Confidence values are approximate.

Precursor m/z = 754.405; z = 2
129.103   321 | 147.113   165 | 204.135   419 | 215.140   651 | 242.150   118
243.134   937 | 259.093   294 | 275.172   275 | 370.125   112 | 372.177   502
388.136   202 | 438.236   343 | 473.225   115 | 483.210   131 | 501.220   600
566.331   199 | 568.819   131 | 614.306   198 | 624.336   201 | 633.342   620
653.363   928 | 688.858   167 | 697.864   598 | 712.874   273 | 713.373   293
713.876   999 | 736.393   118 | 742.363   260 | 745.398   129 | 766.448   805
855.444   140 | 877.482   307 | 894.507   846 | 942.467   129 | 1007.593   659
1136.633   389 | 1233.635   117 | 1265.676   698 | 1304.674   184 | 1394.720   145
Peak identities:
ion	m/z
y(1)	147.113
y(2)	204.135
y(3)	275.172
y(4)	438.236
y(5)	566.331
y(6)	653.363
y(7)	766.448
y(8)	894.507
y(9)	1007.593
y(10)	1136.633
y(10) 2+	568.819
y(11)	1265.676
y(11) 2+	633.342
y(12)	1394.720
y(12) 2+	697.864
b(2)	243.134
b(3)	372.177
b(4)	501.220
b(5)	614.306
b(6)	742.363
b(7)	855.444
b(10)	1233.635
b(11)	1304.674
y(1)-H2O	129.103
y(8)-NH3	877.482
y(11)-H2O 2+	624.336
y(12)-H2O 2+	688.858
b(4)-H2O	483.210
a(2)	215.140
a(4)	473.225
parent-H2O 2+	745.398
internal-LQ	242.150
internal-EE	259.093
internal-EEE-H2O	370.125
internal-EEE	388.136
Assignment: IEEELQISKYAGK
Probability correct: 0.99
Runners-up: none
PTMs: none; Molecular formula: C67H110N16O23; Residues the ladder does not order: none

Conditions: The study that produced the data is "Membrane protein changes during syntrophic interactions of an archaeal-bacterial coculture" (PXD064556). The study's record names Nitratidesulfovibrio vulgaris str. Hildenborough and Methanococcus maripaludis S2. Sample conditions: treatment: monoculture; material: whole cells; medium: CCMA medium, anaerobic, 37 °C; time: stationary phase. The protease used was trypsin. The peptide ions were fragmented by HCD; the mass spectrometer was Orbitrap Exploris 480.